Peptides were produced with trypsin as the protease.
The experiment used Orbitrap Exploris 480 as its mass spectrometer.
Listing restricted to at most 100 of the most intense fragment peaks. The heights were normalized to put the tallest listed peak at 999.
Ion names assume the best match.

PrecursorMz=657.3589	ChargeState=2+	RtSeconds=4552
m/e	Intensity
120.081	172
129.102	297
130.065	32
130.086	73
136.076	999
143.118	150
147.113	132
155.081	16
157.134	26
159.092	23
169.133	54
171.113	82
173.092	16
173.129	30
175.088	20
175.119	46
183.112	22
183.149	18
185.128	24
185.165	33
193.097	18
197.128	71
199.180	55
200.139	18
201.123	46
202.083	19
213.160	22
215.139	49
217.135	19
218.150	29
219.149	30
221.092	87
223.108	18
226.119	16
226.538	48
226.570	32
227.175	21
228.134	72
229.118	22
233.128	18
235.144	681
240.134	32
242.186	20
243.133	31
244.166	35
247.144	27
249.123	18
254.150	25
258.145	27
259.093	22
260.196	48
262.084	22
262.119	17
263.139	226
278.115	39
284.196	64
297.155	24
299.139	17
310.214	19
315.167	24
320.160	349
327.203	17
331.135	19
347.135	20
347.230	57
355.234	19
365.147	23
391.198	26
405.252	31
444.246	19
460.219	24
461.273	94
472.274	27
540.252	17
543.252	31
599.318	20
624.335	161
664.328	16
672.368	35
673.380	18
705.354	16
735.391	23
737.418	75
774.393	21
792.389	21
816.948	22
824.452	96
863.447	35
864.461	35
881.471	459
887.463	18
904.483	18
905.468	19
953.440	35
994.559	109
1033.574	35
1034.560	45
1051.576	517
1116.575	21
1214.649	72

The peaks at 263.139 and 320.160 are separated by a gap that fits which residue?
The spacing comes out at 57.021. That corresponds to glycine (G), residue mass 57.021.

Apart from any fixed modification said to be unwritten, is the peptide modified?
Modifications to report: none.

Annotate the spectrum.
ion	m/z
y1	147.113
y2	260.196
y3	347.230
y4	461.273
y5	624.335
y6	737.418
y7	824.452
y8	881.471
y9	994.559
y10	1051.576
y11	1214.649
b2	263.139
b3	320.160
y1-H2O	129.102
y1-NH3	130.086
y2-H2O	242.186
y4-NH3	444.246
y10-H2O	1033.574
y10-NH3	1034.560
b7-H2O	672.368
a2	235.144
int(GL-CO)	143.118
int(GL)	171.113
int(SI-CO)	173.129
int(SI-H2O)	183.112
int(YG-CO)	193.097
int(SI)	201.123
int(NS)	202.083
int(YG)	221.092
int(GLG)	228.134
int(LGS-H2O)	240.134
int(LGS)	258.145
int(YN)	278.115
int(NSL-H2O)	297.155
int(NSL)	315.167
int(YNS-H2O)	347.135
int(YNS)	365.147
int(IYN)	391.198
Imm-Y	136.076

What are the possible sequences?
VYGLGSIYNSLK
Reliability: 0.99

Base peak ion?
m/z 136.076 is Imm-Y: the immonium ion of tyrosine.

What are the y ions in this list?
y1, y2, y3, y4, y5, y6, y7, y8, y9, y10 and y11.

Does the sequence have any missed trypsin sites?
None.